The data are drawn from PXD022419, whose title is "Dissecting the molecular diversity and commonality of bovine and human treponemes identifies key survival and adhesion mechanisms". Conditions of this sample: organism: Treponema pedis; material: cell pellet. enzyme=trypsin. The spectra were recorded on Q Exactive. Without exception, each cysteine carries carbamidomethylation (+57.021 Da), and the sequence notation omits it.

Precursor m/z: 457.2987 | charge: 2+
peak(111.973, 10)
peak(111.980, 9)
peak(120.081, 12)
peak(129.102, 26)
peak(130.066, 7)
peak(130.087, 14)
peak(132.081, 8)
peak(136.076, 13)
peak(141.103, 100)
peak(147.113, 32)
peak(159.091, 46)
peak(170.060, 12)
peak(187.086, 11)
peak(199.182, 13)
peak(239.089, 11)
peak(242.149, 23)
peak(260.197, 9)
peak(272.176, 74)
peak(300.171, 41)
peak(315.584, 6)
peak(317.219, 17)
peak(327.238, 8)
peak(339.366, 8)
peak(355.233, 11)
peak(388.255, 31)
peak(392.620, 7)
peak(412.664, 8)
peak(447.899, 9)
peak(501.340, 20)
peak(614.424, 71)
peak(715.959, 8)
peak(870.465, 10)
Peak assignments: 147.113 [y1 +K], 260.197 [y2 +L], 317.219 [y3 +G], 388.255 [y4 +A], 501.340 [y5 +L], 614.424 [y6 +I], 300.171 [b2 +IW], 129.102 [y1-H2O], 130.087 [y1-NH3], 272.176 [a2], 242.149 [LAG internal], 355.233 [ILAG internal], 159.091 [imm(W)]
Sequence: IWILAGLK
Certainty: very high
Modified residues: none
Elemental formula: C46H76N10O9
Share of listed intensity explained: 61%
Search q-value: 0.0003
Order not shown by the fragments: I1-W2